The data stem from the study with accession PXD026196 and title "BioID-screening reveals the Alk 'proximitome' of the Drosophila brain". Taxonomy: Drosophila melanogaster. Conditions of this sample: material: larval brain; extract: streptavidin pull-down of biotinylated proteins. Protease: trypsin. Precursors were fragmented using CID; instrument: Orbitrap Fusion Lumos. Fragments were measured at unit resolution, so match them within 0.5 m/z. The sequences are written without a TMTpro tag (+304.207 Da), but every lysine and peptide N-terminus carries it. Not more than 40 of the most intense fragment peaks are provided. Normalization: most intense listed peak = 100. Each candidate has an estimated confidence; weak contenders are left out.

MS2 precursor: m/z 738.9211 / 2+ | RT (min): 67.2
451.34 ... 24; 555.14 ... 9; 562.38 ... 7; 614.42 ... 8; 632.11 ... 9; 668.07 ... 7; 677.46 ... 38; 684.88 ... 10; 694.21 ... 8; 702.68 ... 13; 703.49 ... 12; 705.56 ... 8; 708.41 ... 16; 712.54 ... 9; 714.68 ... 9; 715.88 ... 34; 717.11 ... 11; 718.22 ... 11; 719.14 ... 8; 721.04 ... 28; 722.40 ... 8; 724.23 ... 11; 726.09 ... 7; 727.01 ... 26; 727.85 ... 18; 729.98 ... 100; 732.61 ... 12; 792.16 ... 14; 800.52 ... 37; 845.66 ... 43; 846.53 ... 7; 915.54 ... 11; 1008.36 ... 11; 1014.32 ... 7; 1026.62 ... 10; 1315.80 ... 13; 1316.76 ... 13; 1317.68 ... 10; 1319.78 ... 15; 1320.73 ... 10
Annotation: 451.34: y1+, 562.38: b3+, 614.42: y2+, 677.46: b4+, 729.98: parent-H2O++, 800.52: y3+, 915.54: y4+, 1026.62: b6+
Putative IDs:
1. SAVDWYK (0.98)
Precursor mass error: +0.5 ppm | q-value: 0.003 | Taxon: Drosophila melanogaster | Measured neutral mass: 1475.828 Da